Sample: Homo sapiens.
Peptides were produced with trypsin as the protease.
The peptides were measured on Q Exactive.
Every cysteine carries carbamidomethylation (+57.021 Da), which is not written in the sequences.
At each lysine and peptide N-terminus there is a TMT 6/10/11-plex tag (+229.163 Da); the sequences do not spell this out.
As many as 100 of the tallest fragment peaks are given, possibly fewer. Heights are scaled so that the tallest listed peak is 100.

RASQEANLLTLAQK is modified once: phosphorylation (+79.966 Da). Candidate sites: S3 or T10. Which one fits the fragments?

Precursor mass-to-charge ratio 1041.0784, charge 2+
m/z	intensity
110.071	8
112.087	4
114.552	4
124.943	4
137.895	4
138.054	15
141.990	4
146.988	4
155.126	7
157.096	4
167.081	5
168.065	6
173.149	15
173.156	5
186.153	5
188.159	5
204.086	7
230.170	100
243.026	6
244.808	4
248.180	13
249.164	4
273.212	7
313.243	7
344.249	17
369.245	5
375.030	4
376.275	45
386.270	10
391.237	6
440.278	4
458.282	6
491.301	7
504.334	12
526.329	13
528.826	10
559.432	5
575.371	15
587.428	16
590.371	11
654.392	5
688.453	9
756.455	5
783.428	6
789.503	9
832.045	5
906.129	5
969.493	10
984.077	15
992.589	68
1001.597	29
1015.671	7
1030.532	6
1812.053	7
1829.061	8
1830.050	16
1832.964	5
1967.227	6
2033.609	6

The modification is located at S3, i.e. RAS[Phospho]QEANLLTLAQK. There is a fit between y5 at 789.503 and y7 at 1015.671 and S3, and none between y5 at 789.503 and y7 at 1015.671 and T10.

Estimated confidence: high, 99%
Fragment assignments: intact tag (230.170); y1 (376.275); y3 (575.371); b3-H3PO4 (526.329); y2 (504.334); b1 (386.270); y5 (789.503); y4 (688.453); y7 (1015.671); b5-H3PO4 (783.428); b4-H3PO4 (654.392); b2-NH3 (440.278); Imm-R-NH3 (112.087)